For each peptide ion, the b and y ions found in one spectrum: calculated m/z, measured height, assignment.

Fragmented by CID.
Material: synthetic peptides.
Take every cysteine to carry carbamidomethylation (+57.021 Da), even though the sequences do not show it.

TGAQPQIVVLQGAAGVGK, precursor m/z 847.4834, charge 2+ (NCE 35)
303.203 1 y3
358.172 15 b4
360.224 4 y4
400.735 1 y9 2+
431.261 4 y5
450.269 2 y10 2+
455.225 1 b5
499.803 1 y11 2+
502.298 2 y6
556.345 1 y12 2+
559.320 15 y7
583.283 4 b6
620.375 1 y13 2+
668.901 24 y14 2+
687.378 10 y8
696.367 17 b7
732.930 7 y15 2+
768.449 2 y16 2+
795.436 14 b8
800.462 23 y9
894.504 12 b9
899.531 25 y10
998.599 35 y11
1007.588 8 b10
1111.683 9 y12
1135.647 9 b11
1192.668 2 b12
1239.742 3 y13
1263.706 4 b13
1334.743 4 b14
1336.795 100 y14
1391.764 2 b15
1464.853 1 y15
1490.833 11 b16
1547.854 1 b17

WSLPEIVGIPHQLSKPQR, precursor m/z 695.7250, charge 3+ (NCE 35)
274.119 1 b2
303.178 1 y2
308.182 1 y5 2+
387.203 2 b3
400.230 1 y3
484.255 1 b4
497.283 1 y8 2+
528.325 1 y4
545.809 6 y9 2+
602.352 2 y10 2+
613.298 1 b5
615.338 1 b11 2+
615.357 1 y5
630.862 16 y11 2+
679.367 1 b12 2+
680.396 15 y12 2+
726.382 1 b6
728.441 1 y6
735.909 1 b13 2+
736.938 5 y13 2+
779.425 1 b14 2+
801.460 3 y14 2+
825.451 1 b7
843.472 1 b15 2+
849.986 100 y15 2+
856.500 1 y7
882.472 1 b8
891.999 1 b16 2+
906.528 17 y16 2+
950.044 8 y17 2+
956.028 1 b17 2+
993.559 1 y8
995.556 1 b9
1090.612 1 y9
1092.609 1 b10
1203.696 1 y10
1229.668 1 b11
1260.717 1 y11
1359.786 1 y12
1470.810 1 b13
1557.842 1 b14

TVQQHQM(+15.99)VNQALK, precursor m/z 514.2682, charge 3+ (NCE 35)
147.113 1 y1
166.121 1 y3 2+
201.123 11 b2
230.150 1 y4 2+
260.197 1 y2
287.171 1 y5 2+
329.182 2 b3
331.234 1 y3
361.683 1 b6 2+
410.223 1 y7 2+
435.200 1 b7 2+
457.241 2 b4
459.293 1 y4
474.253 2 y8 2+
484.735 1 b8 2+
541.756 1 b9 2+
542.782 9 y9 2+
573.336 2 y5
594.299 1 b5
605.785 1 b10 2+
606.811 7 y10 2+
641.304 1 b11 2+
670.841 100 y11 2+
697.846 1 b12 2+
720.375 3 y12 2+
722.358 1 b6
819.439 1 y7
869.393 1 b7
947.498 1 y8
968.462 1 b8
1082.505 1 b9
1084.557 1 y9
1212.615 1 y10

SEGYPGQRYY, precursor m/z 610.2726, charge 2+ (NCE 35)
182.081 1 y1
217.082 7 b2
274.103 14 b3
345.145 2 y2
392.193 13 y6 2+
437.167 25 b4
438.204 3 b8 2+
473.725 2 y7 2+
501.246 4 y3
502.235 7 y8 2+
519.736 10 b9 2+
534.219 2 b5
566.757 1 y9 2+
591.241 1 b6
629.304 1 y4
686.326 3 y5
719.299 2 b7
783.378 100 y6
875.401 2 b8
946.442 2 y7
1003.463 7 y8
1038.464 2 b9

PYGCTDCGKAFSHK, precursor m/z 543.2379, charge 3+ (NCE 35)
186.106 1 y3 2+
261.123 11 b2
284.172 1 y2
295.158 1 y5 2+
318.145 3 b3
359.206 1 y6 2+
371.204 2 y3
387.716 1 y7 2+
467.732 17 y8 2+
478.175 3 b4
518.272 4 y4
520.202 3 b9 2+
525.245 7 y9 2+
555.721 2 b10 2+
575.769 4 y10 2+
579.223 1 b5
589.309 6 y5
655.784 4 y11 2+
672.771 1 b12 2+
684.295 100 y12 2+
694.250 17 b6
717.404 1 y6
741.300 29 b13 2+
765.827 47 y13 2+
774.426 1 y7
854.281 2 b7
911.302 1 b8
934.456 2 y8
1039.397 1 b9
1049.483 1 y9
1110.434 1 b10
1150.531 1 y10
1257.503 1 b11
1310.562 1 y11
1344.535 1 b12

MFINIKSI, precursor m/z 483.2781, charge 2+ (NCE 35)
219.134 17 y2
230.660 1 y4 2+
279.116 52 b2
344.224 4 y6 2+
347.229 17 y3
374.215 2 b6 2+
392.200 19 b3
417.731 44 b7 2+
417.758 44 y7 2+
460.313 75 y4
506.243 8 b4
574.356 46 y5
619.327 20 b5
687.440 100 y6
747.422 13 b6
834.454 44 b7
834.508 44 y7

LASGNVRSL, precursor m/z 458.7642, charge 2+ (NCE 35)
132.102 1 y1
185.128 28 b2
219.134 6 y2
272.160 5 b3
294.677 1 y5 2+
323.188 1 y6 2+
329.182 2 b4
349.701 1 b7 2+
366.704 28 y7 2+
375.235 20 y3
393.217 12 b8 2+
402.222 16 y8 2+
443.225 3 b5
474.303 11 y4
542.293 4 b6
588.346 9 y5
645.368 14 y6
698.394 7 b7
732.400 100 y7
785.426 2 b8
803.437 8 y8

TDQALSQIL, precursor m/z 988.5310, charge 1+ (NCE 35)
345.140 1 b3
373.245 1 y3
416.178 1 b4
460.277 1 y4
529.262 7 b5
573.361 2 y5
616.294 4 b6
644.398 1 y6
744.352 18 b7
772.456 2 y7
857.436 100 b8
887.483 1 y8

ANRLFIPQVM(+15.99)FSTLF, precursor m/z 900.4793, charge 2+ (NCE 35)
279.170 1 y2
342.188 1 b3
380.218 1 y3
455.272 1 b4
467.250 1 y4
520.306 1 b9 2+
593.824 1 b10 2+
602.341 9 b5
614.318 1 y5
667.358 1 b11 2+
710.874 1 b12 2+
715.425 100 b6
761.354 17 y6
761.398 17 b13 2+
812.478 1 b7
817.940 40 b14 2+
860.422 2 y7
940.536 3 b8
988.481 1 y8
1039.605 8 b9
1085.534 75 y9
1186.640 4 b10
1198.618 7 y10
1333.708 2 b11
1345.686 1 y11
1420.741 1 b12
1458.770 1 y12
1521.788 1 b13
1614.871 1 y13
1634.872 1 b14

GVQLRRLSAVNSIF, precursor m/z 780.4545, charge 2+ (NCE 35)
279.170 4 y2
285.156 5 b3
366.202 1 y3
398.240 3 b4
412.267 2 b7 2+
455.783 4 b8 2+
480.245 3 y4
491.301 12 b9 2+
540.835 14 b10 2+
554.341 17 b5
579.314 5 y5
581.838 6 y10 2+
597.857 32 b11 2+
638.380 7 y11 2+
641.373 57 b12 2+
650.351 22 y6
697.915 100 b13 2+
702.410 4 y12 2+
710.442 8 b6
737.383 7 y7
751.944 2 y13 2+
823.526 5 b7
850.467 3 y8
910.558 1 b8
981.595 4 b9
1006.568 22 y9
1080.664 8 b10
1162.669 1 y10
1194.707 2 b11
1275.753 1 y11
1281.739 1 b12
1403.812 1 y12